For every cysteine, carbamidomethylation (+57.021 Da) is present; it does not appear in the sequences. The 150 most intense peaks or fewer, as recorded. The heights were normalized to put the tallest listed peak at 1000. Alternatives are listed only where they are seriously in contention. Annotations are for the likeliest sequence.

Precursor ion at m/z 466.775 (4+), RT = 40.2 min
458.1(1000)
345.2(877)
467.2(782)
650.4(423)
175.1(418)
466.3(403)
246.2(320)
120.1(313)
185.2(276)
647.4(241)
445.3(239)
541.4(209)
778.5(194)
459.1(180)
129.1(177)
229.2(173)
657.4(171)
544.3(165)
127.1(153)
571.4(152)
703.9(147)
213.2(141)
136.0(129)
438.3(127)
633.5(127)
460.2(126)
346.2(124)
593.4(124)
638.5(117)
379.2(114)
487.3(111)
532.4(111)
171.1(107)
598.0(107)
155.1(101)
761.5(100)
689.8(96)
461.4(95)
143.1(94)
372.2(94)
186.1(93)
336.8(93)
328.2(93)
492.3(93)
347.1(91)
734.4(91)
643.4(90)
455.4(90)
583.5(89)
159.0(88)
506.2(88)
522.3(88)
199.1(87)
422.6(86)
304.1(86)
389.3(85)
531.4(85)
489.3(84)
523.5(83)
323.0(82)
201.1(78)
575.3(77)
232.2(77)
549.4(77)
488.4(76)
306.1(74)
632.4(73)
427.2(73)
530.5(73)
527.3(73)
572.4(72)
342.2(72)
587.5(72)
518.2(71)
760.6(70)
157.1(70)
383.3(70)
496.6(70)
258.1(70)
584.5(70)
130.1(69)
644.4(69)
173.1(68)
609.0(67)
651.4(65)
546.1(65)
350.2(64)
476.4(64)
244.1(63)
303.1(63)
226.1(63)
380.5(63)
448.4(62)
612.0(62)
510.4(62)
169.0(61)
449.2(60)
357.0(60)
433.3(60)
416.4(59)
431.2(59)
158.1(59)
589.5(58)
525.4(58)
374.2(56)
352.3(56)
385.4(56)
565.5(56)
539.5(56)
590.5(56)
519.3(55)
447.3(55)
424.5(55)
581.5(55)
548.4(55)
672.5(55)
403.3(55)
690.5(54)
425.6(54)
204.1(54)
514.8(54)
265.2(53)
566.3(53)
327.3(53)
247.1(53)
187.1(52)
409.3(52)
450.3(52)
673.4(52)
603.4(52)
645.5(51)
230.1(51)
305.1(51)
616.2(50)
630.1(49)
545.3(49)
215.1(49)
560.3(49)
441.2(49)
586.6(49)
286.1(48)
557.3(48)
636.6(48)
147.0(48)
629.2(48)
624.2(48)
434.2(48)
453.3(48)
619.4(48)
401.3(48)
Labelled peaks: y(1) (175.1), y(2) (246.2), y(3) (345.2), y(4) (458.1), y(5) (571.4), b(2) (213.2), b(5) (619.4), b(6) (734.4), b(10)^2 (583.5), b(12)^2 (647.4), b(13)^2 (703.9), y(3)-NH3 (328.2), a(2) (185.2), b(8)^2 or b(4)-NH3 (489.3), y(4) iso1 (459.1), y(5) iso1 (572.4)
Best candidate: LVHRLDKDTSGALLVAR
Confidence: 0.99
Elemental formula: C81H142N26O24
Share of listed intensity explained: 26%

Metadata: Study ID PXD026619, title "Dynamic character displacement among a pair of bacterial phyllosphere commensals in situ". The study's record names Rhizobium sp. Leaf68 and Sphingomonas sp. Leaf257. Proteolytic enzyme: trypsin. Tandem mass spectra were obtained on Orbitrap Fusion by means of HCD fragmentation. Fragment m/z values are accurate only to about 0.5.